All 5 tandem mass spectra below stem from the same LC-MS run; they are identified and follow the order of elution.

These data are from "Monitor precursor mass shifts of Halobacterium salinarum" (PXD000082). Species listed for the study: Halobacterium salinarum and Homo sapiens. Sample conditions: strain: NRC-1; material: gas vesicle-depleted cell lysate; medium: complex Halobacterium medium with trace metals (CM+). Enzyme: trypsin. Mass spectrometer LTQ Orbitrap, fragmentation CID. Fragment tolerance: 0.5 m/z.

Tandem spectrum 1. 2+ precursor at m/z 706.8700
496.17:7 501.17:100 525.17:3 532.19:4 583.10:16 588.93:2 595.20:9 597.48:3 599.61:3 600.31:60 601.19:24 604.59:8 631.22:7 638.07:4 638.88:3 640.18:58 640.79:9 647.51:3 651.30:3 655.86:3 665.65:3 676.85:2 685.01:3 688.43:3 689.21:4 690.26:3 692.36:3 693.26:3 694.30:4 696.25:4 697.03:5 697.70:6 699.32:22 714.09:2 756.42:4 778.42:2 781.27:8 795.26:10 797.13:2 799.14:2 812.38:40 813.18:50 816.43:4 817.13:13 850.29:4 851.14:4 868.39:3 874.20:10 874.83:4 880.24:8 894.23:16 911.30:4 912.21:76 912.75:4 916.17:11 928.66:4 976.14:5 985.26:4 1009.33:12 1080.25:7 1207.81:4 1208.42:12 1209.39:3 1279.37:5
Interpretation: DVADTVIVVPNDR (0.99)
Mods: none | Cleavages seen: 4 of 12 | Neutral mass: 1411.725 Da
Interpreted peaks: 501.17 [y(4)], 600.31 [y(5)], 699.32 [y(6)], 812.38 [y(7)], 813.18 [b(8)], 583.10 [b(6)-H2O], 696.25 [b(7)-H2O], 795.26 [b(8)-H2O]

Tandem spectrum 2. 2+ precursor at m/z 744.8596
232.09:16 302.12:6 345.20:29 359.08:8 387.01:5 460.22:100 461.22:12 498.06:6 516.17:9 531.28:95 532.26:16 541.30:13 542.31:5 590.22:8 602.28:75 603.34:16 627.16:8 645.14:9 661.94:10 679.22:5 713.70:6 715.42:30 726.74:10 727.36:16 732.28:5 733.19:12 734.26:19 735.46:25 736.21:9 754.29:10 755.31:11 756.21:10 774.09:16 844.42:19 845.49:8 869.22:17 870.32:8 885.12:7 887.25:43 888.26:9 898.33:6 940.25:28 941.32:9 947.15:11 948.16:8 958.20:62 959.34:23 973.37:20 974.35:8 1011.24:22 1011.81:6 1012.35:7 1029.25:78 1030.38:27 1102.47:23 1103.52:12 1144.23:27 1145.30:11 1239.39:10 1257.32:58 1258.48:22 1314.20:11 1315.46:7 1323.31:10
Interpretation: GTDIEEELAADIGR (0.99)
Mods: none | Cleavages seen: 9 of 13 | Neutral mass: 1487.705 Da
Interpreted peaks: 232.09 [y(2)], 345.20 [y(3)], 460.22 [y(4)], 531.28 [y(5)], 602.28 [y(6)], 715.42 [y(7)], 844.42 [y(8)], 973.37 [y(9)], 1102.47 [y(10)], 387.01 [b(4)], 516.17 [b(5)], 645.14 [b(6)], 774.09 [b(7)], 887.25 [b(8)], 958.20 [b(9)], 1029.25 [b(10)], 1257.32 [b(12)], 498.06 [b(5)-H2O], 627.16 [b(6)-H2O], 869.22 [b(8)-H2O], 940.25 [b(9)-H2O], 1239.39 [b(12)-H2O], 359.08 [a(4)], 461.22 [y(4) M+1], 532.26 [y(5) M+1], 603.34 [y(6) M+1], 845.49 [y(8) M+1], 870.32 [b(8)-H2O M+1], 888.26 [b(8) M+1], 941.32 [b(9)-H2O M+1], 959.34 [b(9) M+1], 974.35 [y(9) M+1], 1030.38 [b(10) M+1], 1103.52 [y(10) M+1], 1258.48 [b(12) M+1]

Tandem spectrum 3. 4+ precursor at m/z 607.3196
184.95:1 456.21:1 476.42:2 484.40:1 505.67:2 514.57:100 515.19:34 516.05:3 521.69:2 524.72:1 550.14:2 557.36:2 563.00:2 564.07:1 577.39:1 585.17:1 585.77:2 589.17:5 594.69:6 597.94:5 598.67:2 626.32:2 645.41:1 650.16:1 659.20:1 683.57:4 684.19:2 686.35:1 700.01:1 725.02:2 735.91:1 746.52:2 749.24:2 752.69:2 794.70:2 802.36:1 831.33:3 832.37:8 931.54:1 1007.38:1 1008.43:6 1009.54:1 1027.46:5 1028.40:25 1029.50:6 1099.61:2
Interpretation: AVDGALVVVDAVEGAMPQTETVVR (0.90)
Mods: none | Cleavages seen: 5 of 23 | Neutral mass: 2425.249 Da
Interpreted peaks: 832.37 [y(7)], 594.69 [y(11)++], 626.32 [b(7)], 749.24 [b(16)++], 1027.46 [b(21)++]

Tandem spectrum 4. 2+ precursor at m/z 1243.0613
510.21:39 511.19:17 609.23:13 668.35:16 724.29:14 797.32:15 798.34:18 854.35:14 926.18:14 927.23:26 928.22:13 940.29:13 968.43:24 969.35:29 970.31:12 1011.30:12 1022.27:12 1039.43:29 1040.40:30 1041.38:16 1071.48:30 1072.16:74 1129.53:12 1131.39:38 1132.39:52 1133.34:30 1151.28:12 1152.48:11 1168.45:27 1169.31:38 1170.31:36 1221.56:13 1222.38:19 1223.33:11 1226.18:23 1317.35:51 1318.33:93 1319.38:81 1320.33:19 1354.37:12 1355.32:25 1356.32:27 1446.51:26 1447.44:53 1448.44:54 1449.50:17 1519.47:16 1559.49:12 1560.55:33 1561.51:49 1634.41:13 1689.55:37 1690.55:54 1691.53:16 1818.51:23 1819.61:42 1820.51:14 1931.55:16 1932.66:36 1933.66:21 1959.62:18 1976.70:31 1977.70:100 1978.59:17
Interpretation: TQDPILEELEADYDEDVSFEK (0.99)
Mods: none | Cleavages seen: 10 of 20 | Neutral mass: 2484.108 Da
Interpreted peaks: 510.21 [y(4)], 609.23 [y(5)], 724.29 [y(6)], 968.43 [y(8)], 1131.39 [y(9)], 1317.35 [y(11)], 1446.51 [y(12)], 1559.49 [y(13)], 668.35 [b(6)], 797.32 [b(7)], 926.18 [b(8)], 1039.43 [b(9)], 1168.45 [b(10)], 1354.37 [b(12)], 1221.56 [b(11)-H2O], 1222.38 [b(11)-NH3], 1022.27 [b(9)-NH3 or y(17)++], 511.19 [y(4) M+1], 1223.33 [b(11)-NH3 M+1]

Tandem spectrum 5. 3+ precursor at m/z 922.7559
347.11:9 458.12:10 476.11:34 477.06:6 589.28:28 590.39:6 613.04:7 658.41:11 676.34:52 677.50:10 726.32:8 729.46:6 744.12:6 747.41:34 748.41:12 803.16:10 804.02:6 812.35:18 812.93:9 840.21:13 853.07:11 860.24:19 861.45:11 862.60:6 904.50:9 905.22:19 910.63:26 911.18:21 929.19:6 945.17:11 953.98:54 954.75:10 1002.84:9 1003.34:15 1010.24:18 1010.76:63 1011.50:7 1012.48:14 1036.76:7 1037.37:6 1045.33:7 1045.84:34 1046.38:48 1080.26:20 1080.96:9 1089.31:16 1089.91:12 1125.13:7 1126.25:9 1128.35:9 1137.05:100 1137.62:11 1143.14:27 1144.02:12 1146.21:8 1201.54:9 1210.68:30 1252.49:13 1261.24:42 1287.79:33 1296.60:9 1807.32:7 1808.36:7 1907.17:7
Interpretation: ETLGDDINADVGDDFDDVLASLETAR (0.99)
Mods: none | Cleavages seen: 14 of 25 | Neutral mass: 2765.246 Da
Interpreted peaks: 347.11 [y(3)], 476.11 [y(4)], 589.28 [y(5)], 676.34 [y(6)], 747.41 [y(7)], 860.24 [y(8)], 812.35 [y(15)++], 1126.25 [y(21)++], 744.12 [b(7)], 929.19 [b(9)], 658.41 [b(13)++], 904.50 [b(17)++], 953.98 [b(18)++], 1010.76 [b(19)++], 1046.38 [b(20)++], 1089.31 [b(21)++], 1146.21 [b(22)++], 1210.68 [b(23)++], 1261.24 [b(24)++], 1296.60 [b(25)++], 458.12 [y(4)-H2O], 729.46 [y(7)-H2O], 853.07 [y(16)-H2O++], 910.63 [y(17)-H2O++], 1002.84 [y(19)-H2O++], 613.04 [b(6)-H2O], 840.21 [b(8)-H2O], 1036.76 [b(20)-H2O++], 1137.05 [b(22)-H2O++], 1201.54 [b(23)-H2O++], 1287.79 [b(25)-H2O++], 726.32 [y(13)++ or b(7)-H2O], 477.06 [y(4) M+1], 590.39 [y(5) M+1], 677.50 [y(6) M+1], 748.41 [y(7) M+1]